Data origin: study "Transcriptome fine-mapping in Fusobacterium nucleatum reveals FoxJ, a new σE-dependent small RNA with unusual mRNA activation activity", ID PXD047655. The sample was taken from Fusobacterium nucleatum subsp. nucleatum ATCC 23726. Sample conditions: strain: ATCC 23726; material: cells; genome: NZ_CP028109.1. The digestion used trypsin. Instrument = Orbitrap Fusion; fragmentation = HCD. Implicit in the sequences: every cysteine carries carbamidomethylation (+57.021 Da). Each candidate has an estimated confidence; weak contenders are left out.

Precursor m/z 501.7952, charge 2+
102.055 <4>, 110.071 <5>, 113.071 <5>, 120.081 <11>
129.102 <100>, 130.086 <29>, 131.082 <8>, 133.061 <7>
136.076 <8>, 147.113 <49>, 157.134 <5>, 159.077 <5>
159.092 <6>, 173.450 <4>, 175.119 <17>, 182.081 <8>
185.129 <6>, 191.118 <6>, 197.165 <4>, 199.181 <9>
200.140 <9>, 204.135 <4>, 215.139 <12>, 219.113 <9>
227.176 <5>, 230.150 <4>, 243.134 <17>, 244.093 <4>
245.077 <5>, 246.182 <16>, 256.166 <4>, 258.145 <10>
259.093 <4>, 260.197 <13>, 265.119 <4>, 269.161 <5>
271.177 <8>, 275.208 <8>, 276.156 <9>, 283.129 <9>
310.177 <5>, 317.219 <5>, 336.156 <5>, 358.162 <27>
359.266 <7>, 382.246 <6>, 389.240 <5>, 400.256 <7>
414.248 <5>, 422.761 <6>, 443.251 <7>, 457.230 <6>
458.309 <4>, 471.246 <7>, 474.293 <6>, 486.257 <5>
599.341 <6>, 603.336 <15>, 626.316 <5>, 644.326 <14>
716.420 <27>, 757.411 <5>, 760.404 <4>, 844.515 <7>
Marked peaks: y1 (147.113), y2 (246.182), y3 (359.266), y4 (474.293), y5 (603.336), y6 (716.420), y7 (844.515), y7++ (422.761), b2 (159.077), b4 (400.256), b6 (644.326), b7 (757.411), y1-H2O (129.102), y1-NH3 (130.086), y7-NH3++ (414.248), b3-H2O (269.161), b4-H2O (382.246), b6-H2O (626.316), a2 (131.082), int(IED) (358.162), int(EDIV) (457.230), int(IEDI) (471.246), int(KIED) (486.257), E immonium (102.055)
ID: GTKIEDIVK 99%
Formula: C44H79N11O15
Monoisotopic mass: 1001.5757 Da
Share of listed intensity explained: 57%
Bond coverage: 7 of 8
Order not fixed by the main ion series: G1-T2